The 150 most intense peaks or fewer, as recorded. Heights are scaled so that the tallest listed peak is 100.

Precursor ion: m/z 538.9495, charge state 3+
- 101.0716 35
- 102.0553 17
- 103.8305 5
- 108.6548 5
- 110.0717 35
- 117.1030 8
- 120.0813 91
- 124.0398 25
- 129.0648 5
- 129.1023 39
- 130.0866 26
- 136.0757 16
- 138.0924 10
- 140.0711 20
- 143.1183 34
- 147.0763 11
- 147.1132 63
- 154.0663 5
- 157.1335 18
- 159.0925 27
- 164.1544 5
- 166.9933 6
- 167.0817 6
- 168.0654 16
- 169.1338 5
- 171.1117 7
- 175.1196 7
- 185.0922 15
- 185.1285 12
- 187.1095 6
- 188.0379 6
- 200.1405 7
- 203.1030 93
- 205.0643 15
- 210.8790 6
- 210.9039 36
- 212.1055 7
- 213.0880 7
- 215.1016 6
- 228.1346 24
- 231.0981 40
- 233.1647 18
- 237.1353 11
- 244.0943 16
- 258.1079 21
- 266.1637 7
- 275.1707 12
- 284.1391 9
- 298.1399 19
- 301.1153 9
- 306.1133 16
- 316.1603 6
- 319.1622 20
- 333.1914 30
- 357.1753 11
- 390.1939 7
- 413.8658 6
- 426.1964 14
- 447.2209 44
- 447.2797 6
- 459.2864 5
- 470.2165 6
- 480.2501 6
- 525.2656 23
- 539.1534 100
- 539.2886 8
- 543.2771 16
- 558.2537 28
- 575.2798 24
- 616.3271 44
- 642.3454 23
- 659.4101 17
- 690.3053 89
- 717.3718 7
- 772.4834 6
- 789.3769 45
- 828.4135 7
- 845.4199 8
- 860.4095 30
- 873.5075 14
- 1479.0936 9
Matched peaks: 690.3053 [y(7)]; 147.1132 [y(1)]; 789.3769 [y(8)]; 447.2209 [y(5)]; 129.1023 [y(1)-H2O]; 101.0716 [immonium Q]; 860.4095 [y(9)]; 558.2537 [y(6)-NH3]; 130.0866 [y(1)-NH3]; 228.1346 [b(2)]; 575.2798 [y(6)]; 525.2656 [b(5)-H2O]; 642.3454 [b(6)]; 319.1622 [y(3)]; 102.0553 [immonium E]; 244.0943 [internal AGD]; 543.2771 [b(5)]; 426.1964 [b(4)-H2O]; 357.1753 [b(3)]; 301.1153 [internal DQG]; 200.1405 [a(2)]; 390.1939 [y(4)]
Leading candidate: VQESVVLAVDQGAGDK
Match confidence: 99%
Calculated mass: 1613.8261 Da; Bonds covered: 12 of 15; Species: Bacillus subtilis; Observed mass: 1613.827 Da; Order taken from the database: V1-Q2, S4-V5, G14-D15

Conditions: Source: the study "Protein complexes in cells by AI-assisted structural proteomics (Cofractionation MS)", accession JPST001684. The sample was obtained from Bacillus subtilis subsp. subtilis str. 168. Recorded for this sample: strain: 168. Digestion protease: trypsin. The peptides were measured on Q Exactive.